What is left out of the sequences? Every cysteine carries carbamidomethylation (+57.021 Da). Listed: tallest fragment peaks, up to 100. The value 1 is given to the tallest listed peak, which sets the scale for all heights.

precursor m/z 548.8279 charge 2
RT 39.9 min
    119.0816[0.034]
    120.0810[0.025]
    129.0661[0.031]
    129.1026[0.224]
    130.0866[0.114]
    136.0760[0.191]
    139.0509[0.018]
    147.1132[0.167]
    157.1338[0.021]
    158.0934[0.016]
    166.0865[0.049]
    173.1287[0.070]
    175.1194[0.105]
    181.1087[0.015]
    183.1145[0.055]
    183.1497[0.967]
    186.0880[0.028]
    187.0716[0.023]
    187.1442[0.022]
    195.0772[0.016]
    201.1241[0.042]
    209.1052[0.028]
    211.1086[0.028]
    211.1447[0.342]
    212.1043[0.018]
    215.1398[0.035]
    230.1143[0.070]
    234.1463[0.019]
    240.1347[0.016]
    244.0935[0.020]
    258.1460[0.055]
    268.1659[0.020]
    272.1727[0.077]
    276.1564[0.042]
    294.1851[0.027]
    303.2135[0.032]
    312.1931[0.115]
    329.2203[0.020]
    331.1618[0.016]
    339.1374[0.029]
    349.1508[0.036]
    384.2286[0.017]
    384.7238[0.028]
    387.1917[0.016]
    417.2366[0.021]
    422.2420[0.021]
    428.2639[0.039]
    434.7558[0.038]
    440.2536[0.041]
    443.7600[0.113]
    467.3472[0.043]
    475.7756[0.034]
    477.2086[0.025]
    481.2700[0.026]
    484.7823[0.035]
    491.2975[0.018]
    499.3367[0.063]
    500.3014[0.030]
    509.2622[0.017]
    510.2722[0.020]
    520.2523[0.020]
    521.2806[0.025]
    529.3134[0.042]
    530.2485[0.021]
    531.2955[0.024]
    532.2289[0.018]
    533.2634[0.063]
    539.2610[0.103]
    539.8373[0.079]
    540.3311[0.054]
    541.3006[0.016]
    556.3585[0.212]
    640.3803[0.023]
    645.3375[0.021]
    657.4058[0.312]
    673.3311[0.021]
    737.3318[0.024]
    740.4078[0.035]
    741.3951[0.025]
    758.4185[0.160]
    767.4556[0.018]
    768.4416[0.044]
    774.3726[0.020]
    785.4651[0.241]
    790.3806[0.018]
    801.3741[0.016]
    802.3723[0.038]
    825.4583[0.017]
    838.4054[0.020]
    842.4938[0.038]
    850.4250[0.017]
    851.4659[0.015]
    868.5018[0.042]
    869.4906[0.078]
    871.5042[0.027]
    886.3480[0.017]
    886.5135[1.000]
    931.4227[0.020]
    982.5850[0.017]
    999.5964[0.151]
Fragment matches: 147.1132 is y1, 303.2135 is y2, 499.3367 is y4, 556.3585 is y5, 657.4058 is y6, 785.4651 is y7, 886.5135 is y8, 443.7600 is y8²⁺, 999.5964 is y9, 500.3014 is y9²⁺, 211.1447 is b2, 312.1931 is b3, 440.2536 is b4, 541.3006 is b5, 475.7756 is b9²⁺, 129.1026 is y1-H2O, 130.0866 is y1-NH3, 640.3803 is y6-NH3, 767.4556 is y7-H2O, 768.4416 is y7-NH3, 384.2286 is y7-H2O²⁺, 384.7238 is y7-NH3²⁺, 868.5018 is y8-H2O, 869.4906 is y8-NH3, 434.7558 is y8-H2O²⁺, 491.2975 is y9-H2O²⁺, 294.1851 is b3-H2O, 422.2420 is b4-H2O, 183.1497 is a2, 187.1442 is internal-IT-CO, 212.1043 is internal-TQ-H2O, 215.1398 is internal-IT, 230.1143 is internal-TQ, 331.1618 is internal-TQT
Putative IDs: {"PITQTGPVRK": "99%"}
Modifications: none
Molecular formula: C48H85N15O14
Error: +1.1 ppm
Share of listed intensity explained: 66%
Backbone bonds with an ion: 8 of 9
Source protein: Heat shock protein hsp20.1 (Hsp20.1, Q5R1P6)
Residues: 153-162
Taxon: Bombyx mori
Neutral mass: 1095.641 Da
Specificity: one end was not made by the enzyme
Order not fixed by the main ion series: P7-V8

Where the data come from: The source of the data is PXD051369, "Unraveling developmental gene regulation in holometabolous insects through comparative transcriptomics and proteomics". The sample analysed here came from Bombyx mori. Sample conditions: material: whole animal; time: pupa, day 3 post-pupation; stage: pupa. Proteolytic enzyme: trypsin. MS2 spectra: HCD, acquired on Orbitrap Exploris 480.